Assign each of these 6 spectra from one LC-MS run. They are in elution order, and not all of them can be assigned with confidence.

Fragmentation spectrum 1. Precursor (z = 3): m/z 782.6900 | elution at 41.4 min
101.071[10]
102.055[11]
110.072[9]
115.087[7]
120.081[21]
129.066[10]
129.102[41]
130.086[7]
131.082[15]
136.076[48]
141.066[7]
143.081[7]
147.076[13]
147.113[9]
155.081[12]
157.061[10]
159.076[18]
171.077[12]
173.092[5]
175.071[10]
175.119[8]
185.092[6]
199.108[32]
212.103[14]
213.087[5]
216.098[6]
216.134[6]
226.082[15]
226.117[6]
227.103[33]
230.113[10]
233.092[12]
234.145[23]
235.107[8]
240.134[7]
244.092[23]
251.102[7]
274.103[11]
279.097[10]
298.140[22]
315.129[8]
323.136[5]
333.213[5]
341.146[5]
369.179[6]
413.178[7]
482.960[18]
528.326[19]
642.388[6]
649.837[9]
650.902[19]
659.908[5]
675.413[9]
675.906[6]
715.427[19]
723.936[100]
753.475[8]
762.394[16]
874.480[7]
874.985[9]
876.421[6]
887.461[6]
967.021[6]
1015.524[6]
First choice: SSSADFGTFN(deam)TSQSHQTASAVSK
Estimated confidence: possible
Alternatives: SSSADFGTFNTSQ(deam)SHQTASAVSK, unlikely; SSSADFGTFNTSQSHQTASAVSK at M+1, unlikely
Annotated peaks for the leading candidate: 101.071 imm(Q); 110.072 imm(H); 120.081 imm(F); 129.102 y1-H2O; 130.086 y1-NH3; 147.076 a2; 147.113 y1; 157.061 b2-H2O; 175.071 b2; 216.134 y2-H2O; 234.145 y2; 244.092 b3-H2O; 315.129 b4-H2O; 333.213 y3; 876.421 y17²⁺; 1015.524 y10

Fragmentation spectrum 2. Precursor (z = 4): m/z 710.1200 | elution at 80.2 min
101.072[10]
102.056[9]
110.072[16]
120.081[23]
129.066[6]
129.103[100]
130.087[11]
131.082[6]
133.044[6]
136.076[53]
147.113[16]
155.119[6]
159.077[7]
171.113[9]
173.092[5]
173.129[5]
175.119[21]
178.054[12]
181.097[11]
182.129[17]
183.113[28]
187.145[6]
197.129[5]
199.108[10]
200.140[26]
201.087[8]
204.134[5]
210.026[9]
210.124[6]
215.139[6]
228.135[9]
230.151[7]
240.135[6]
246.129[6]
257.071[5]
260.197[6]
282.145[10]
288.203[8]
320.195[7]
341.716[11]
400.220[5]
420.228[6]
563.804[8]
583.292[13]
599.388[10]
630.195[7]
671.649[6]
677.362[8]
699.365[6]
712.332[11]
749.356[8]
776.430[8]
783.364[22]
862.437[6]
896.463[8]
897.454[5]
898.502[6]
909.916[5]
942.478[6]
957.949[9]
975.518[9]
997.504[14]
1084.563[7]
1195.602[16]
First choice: QVSATKAEAEKDGVKVPTTLAEYC(cam)IK at M+1
Estimated confidence: likely
Alternatives: Q(deam)VSATKAEAEKDGVKVPTTLAEYC(cam)IK, unlikely
The extra dalton could be deamidation or an isotope peak.
Annotated peaks for the leading candidate: 101.072 a1; 102.056 imm(E); 129.103 y1-H2O; 130.087 y1-NH3; 133.044 imm(C(cam)); 136.076 imm(Y); 147.113 y1; 200.140 a2; 210.124 b2-H2O; 228.135 b2; 260.197 y2; 400.220 int KAEA; 420.228 y3; 583.292 y4; 712.332 y5; 896.463 y7; 997.504 y8; 1195.602 y10

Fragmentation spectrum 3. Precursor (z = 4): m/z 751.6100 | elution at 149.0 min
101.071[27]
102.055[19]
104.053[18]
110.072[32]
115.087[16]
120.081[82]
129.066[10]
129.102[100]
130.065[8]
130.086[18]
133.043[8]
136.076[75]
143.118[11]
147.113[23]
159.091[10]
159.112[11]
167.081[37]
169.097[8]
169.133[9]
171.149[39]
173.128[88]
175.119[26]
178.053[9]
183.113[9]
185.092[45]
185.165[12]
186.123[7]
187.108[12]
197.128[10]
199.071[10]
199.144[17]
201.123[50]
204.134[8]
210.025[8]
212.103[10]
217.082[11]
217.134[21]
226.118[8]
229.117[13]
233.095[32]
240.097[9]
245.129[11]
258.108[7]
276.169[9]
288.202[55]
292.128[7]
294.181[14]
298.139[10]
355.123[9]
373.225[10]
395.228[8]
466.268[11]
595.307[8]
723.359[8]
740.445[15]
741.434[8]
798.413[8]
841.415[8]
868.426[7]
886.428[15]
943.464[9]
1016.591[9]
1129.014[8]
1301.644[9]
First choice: EMPFKINQEEQRPVQMMYQEATFK at M+1
Estimated confidence: probable
Elemental formula: C132H204N34O40S3
Annotated peaks: 101.071 imm(Q); 102.055 a1; 104.053 imm(M); 120.081 imm(F); 129.102 y1-H2O; 130.086 y1-NH3; 136.076 imm(Y); 147.113 y1; 233.095 a2; 276.169 y2-H2O; 294.181 y2; 373.225 int PFK; 395.228 y3; 466.268 y4; 595.307 y5; 723.359 y6; 868.426 y7-H2O; 886.428 y7; 1129.014 y18²⁺

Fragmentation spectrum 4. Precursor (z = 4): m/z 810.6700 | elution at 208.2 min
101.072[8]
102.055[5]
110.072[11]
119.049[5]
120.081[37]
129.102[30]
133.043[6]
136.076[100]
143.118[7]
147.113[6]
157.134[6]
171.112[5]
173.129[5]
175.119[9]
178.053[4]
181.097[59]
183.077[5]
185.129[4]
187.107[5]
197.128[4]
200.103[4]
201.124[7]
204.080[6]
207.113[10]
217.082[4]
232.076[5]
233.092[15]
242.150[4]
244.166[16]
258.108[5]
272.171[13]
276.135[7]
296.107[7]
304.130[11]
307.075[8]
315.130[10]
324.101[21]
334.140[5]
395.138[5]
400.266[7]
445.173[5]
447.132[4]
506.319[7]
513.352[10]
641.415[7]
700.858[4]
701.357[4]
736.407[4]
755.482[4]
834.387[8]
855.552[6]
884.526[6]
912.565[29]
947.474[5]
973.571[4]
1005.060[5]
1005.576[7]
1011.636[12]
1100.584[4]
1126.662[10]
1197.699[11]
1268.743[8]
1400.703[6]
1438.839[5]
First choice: YC(cam)AQDAFFQVKEVDVGLAADVGTLQRLPK at M+1
Estimated confidence: probable
Elemental formula: C145H228N38O44S
Annotated peaks: 101.072 imm(Q); 102.055 imm(E); 120.081 imm(F); 129.102 y1-H2O; 133.043 imm(C(cam)); 136.076 imm(Y); 143.118 int GL-CO; 147.113 y1; 157.134 int LA-CO; 171.112 int GL; 185.129 int LA; 200.103 int AQ; 204.080 int C(cam)A-CO; 232.076 int C(cam)A; 242.150 int LQ; 244.166 y2; 258.108 int AAD; 276.135 int FQ; 296.107 a2; 315.130 int AQD; 324.101 b2; 334.140 int DAF; 395.138 b3; 506.319 y9²⁺; 513.352 y4; 641.415 y5; 855.552 y7; 912.565 y8; 1005.060 y19²⁺; 1011.636 y9; 1126.662 y10; 1197.699 y11; 1268.743 y12; 1438.839 y14

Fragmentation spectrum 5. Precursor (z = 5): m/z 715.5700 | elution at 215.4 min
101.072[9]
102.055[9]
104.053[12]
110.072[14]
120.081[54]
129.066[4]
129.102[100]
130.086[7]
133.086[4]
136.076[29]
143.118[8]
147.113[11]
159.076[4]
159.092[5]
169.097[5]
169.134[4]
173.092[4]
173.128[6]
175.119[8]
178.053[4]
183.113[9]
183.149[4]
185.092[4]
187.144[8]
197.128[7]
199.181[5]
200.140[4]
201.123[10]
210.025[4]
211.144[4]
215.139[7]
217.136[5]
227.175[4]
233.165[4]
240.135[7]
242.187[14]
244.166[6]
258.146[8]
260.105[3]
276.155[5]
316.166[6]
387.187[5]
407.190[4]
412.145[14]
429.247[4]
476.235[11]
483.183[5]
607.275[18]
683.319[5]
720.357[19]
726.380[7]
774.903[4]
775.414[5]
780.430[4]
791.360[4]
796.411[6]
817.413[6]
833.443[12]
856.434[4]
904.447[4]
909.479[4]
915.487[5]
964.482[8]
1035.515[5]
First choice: LKPAFIKPYGTVTAAN(deam)SSFLTDGASAMLIMAEEK
Estimated confidence: probable
Alternatives: LKPAFIKPYGTVTAANSSFLTDGASAMLIMAEEK at M+1, unlikely
The extra dalton could be deamidation or an isotope peak.
Elemental formula: C161H257N37O50S2
Annotated peaks for the leading candidate: 101.072 int GA-CO; 102.055 imm(E); 104.053 imm(M); 120.081 imm(F); 129.066 int GA; 129.102 y1-H2O; 130.086 y1-NH3; 136.076 imm(Y); 147.113 y1; 159.076 int GT; 169.097 int PA; 173.092 int TA; 173.128 int TV-CO; 183.113 int TV-H2O; 187.144 int LT-CO; 197.128 b4-NH3²⁺; 199.181 int LI-CO; 201.123 int TV; 215.139 int LT; 227.175 int LI; 242.187 b2; 258.146 y2-H2O; 276.155 y2; 316.166 int PAF; 387.187 y3-H2O; 429.247 int PAFI; 476.235 y4; 607.275 y5; 683.319 y13²⁺; 720.357 y6; 775.414 b22³⁺; 833.443 y7; 915.487 b18-H2O²⁺; 964.482 y8; 1035.515 y9

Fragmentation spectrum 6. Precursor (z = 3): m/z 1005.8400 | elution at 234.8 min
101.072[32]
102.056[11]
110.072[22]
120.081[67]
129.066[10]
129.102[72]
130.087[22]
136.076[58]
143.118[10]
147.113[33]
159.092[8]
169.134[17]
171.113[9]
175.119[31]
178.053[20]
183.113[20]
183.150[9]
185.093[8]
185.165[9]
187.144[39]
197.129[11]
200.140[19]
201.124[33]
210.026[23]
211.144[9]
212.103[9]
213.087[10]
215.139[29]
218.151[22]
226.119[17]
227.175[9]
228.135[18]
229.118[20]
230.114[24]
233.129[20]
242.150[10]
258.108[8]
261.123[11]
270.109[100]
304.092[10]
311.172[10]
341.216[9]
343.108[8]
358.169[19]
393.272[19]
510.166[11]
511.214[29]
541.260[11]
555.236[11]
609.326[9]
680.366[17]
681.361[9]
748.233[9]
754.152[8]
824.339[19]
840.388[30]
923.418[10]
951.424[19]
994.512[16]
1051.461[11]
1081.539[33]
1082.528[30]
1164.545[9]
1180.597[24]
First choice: TLPGDPGSPTDVQLVTQQVIQC(cam)AYDIAK at M+1
Estimated confidence: unlikely
Alternatives: TLPGDPGSPTDVQ(deam)LVTQQVIQC(cam)AYDIAK, unlikely; TLPGDPGSPTDVQLVTQ(deam)QVIQC(cam)AYDIAK, unlikely; TLPGDPGSPTDVQLVTQQ(deam)VIQC(cam)AYDIAK, unlikely
Annotated peaks for the leading candidate: 101.072 imm(Q); 129.102 y1-H2O; 130.087 y1-NH3; 136.076 imm(Y); 147.113 y1; 187.144 a2; 197.129 b2-H2O; 200.140 y2-H2O; 201.124 y2-NH3; 215.139 b2; 218.151 y2; 270.109 int PGD; 341.216 int VQL; 510.166 int C(cam)AYD; 511.214 int PGDPGS; 541.260 int PTDVQ; 609.326 y5; 680.366 y6; 840.388 y7; 951.424 y8-NH3; 1081.539 y9; 1180.597 y10

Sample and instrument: The biological material was derived from Homo sapiens. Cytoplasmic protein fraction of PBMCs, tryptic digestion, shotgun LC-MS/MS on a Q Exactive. Conditions of this sample: material: peripheral blood mononuclear cells; treatment: inflammatory stimulation; extract: cytoplasmic protein fraction; method: Q Exactive, shotgun LC-MS/MS. Enzyme: trypsin. Fragmentation by HCD.